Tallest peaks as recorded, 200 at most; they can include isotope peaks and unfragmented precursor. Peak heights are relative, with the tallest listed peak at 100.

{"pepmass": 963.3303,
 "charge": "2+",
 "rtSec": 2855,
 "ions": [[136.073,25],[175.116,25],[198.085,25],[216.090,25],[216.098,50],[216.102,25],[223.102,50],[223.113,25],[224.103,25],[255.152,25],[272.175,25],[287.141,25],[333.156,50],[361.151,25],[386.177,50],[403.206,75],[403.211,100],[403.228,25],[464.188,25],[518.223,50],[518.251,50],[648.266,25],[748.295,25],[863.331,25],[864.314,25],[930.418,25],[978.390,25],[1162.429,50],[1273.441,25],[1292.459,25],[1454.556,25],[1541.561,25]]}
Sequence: SAGASYES(+79.97)DDDDDDMPR - 75%; or SAGAS(+79.97)YESDDDDDDMPR - 10%; or anything else - 15%
The site of the modification is ambiguous.
Source protein: DnaJ-like protein (CHLRE_17g701500v5, A0A2K3CNY6)
Organism: Chlamydomonas reinhardtii
Neutral mass: 1924.646 Da
Assigned peaks (best match): Y immonium at 136.073, y1 at 175.116, b3-H2O at 198.085, b3 at 216.098, y2 at 272.175, b4 at 287.141, y3 at 403.211, b7-H2O at 648.266, y6 at 748.295, y7 at 863.331, y13-H3PO4 at 1541.561

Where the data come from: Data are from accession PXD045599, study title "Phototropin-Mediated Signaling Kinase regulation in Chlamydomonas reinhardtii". The sample comes from Chlamydomonas reinhardtii. Proteins were digested with trypsin. Tandem mass spectra were obtained on TripleTOF 5600.